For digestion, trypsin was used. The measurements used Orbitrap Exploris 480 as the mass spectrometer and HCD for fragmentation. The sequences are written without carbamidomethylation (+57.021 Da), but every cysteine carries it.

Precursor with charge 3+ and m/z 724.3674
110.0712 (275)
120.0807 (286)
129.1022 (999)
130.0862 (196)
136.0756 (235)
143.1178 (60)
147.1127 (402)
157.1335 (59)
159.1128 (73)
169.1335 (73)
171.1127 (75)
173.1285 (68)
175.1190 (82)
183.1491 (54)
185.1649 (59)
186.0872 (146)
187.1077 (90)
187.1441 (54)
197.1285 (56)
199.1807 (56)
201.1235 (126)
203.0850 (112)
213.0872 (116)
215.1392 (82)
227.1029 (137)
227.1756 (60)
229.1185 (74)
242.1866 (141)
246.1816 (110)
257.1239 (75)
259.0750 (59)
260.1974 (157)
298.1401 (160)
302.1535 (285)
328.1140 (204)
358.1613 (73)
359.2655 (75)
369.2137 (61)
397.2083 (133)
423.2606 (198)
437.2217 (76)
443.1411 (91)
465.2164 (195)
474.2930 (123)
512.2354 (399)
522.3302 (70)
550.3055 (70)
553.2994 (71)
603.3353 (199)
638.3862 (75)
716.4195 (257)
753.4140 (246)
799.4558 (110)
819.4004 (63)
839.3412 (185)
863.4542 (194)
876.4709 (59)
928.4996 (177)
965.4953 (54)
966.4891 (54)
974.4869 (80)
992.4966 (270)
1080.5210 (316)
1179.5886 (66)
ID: IKPEAVDPDDVEM(ox)LEDLVK (0.99)
Theoretical neutral mass: 2170.0715 Da
Matched intensity: 55%
Bond coverage: 13 of 18
Peak identities: 147.1127 [y1], 246.1816 [y2], 359.2655 [y3], 474.2930 [y4], 603.3353 [y5], 716.4195 [y6], 863.4542 [y7], 992.4966 [y8], 242.1866 [b2], 638.3862 [b6], 753.4140 [b7], 965.4953 [b9], 1080.5210 [b10], 1179.5886 [b11], 129.1022 [y1-H2O], 130.0862 [y1-NH3], 799.4558 [y7-CH4SO], 928.4996 [y8-CH4SO], 974.4869 [y8-H2O], 298.1401 [int(PEA)], 328.1140 [int(DPD)], 358.1613 [int(LED)], 397.2083 [int(PEAV)], 443.1411 [int(DPDD)], 512.2354 [int(PEAVD)]